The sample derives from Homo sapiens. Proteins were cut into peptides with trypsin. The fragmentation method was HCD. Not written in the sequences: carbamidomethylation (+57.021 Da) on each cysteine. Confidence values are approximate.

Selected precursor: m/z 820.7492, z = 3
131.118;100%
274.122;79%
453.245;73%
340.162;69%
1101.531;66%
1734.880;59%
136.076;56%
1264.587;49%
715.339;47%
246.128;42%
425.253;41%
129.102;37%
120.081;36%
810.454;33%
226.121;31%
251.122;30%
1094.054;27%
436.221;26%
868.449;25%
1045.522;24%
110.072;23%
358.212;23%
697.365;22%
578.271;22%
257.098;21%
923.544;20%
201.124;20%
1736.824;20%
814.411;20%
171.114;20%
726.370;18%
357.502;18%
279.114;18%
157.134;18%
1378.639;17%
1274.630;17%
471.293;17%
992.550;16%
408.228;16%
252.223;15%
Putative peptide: LCPGGQLPFLLYGTEVHTDTNK, 0.90
Elemental formula: C110H170N28O34S | Error: +4.2 ppm | Matched intensity: 58% | Bond coverage: 8 of 21 | Species: Homo sapiens | Observed mass: 2459.226 Da
Fragment ions: imm. H = 110.07 | imm. F = 120.08 | y1-H2O = 129.10 | imm. Y = 136.08 | a2 = 246.13 | b2 = 274.12 | int(PGGQ) = 340.16 | int(LPF) = 358.21 | int(PGGQL) = 453.25 | y5 = 578.27 | y6 = 715.34 | b7 = 726.37 | y7 = 814.41 | y19 2+ = 1045.52 | y20 2+ = 1094.05 | y10 = 1101.53 | y11 = 1264.59 | y15 = 1734.88